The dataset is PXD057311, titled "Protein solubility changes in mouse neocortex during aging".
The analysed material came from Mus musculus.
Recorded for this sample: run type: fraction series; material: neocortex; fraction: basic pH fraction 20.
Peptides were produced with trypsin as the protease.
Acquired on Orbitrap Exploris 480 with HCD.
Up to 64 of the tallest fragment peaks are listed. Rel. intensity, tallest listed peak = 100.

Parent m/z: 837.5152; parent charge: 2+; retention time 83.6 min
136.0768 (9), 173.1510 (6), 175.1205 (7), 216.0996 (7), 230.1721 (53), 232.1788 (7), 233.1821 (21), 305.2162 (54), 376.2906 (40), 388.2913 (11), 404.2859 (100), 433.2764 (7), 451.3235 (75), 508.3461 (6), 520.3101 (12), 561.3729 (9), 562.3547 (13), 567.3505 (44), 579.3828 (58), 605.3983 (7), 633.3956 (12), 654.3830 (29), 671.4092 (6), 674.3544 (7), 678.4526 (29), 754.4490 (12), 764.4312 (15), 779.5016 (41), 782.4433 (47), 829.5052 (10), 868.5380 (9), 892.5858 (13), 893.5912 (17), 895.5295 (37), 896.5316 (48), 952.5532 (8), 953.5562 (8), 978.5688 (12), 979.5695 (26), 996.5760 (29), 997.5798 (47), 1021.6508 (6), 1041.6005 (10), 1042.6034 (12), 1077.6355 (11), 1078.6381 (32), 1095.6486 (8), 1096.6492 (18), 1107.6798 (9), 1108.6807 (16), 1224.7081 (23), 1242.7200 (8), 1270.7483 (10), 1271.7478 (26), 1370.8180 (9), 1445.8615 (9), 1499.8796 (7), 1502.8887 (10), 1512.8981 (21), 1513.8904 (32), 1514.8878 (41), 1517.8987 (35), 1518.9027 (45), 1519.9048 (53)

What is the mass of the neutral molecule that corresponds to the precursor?
1673.016 Da, where the mass equals 2 times (m/z − 1.00728).

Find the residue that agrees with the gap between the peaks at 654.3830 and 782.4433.
For a gap of 128.0603, the match is glutamine (Q), with residue mass 128.0586.

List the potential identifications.
1. (tmtpro)-VYSQLTVQK(tmtpro) | near certain, 99%

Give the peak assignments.
| m/z | ion |
|---|---|
| 136.0768 | Imm-Y |
| 216.0996 | internal SQ |
| 305.2162 | whole tag |
| 376.2906 | a1 |
| 404.2859 | b1 |
| 451.3235 | y1 |
| 561.3729 | y2-H2O |
| 562.3547 | y2-NH3 |
| 567.3505 | b2 |
| 579.3828 | y2 |
| 654.3830 | b3 |
| 678.4526 | y3 |
| 754.4490 | a4 |
| 764.4312 | b4-H2O |
| 779.5016 | y4 |
| 782.4433 | b4 |
| 892.5858 | y5 |
| 895.5295 | b5 |
| 978.5688 | b6-H2O |
| 996.5760 | b6 |
| 1077.6355 | b7-H2O |
| 1095.6486 | b7 |
| 1107.6798 | y7 |
| 1270.7483 | y8 |

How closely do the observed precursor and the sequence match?
Error in ppm: +8.9 (calculated m/z 837.5077).

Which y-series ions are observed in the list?
y1, y2, y3, y4, y5, y7 and y8.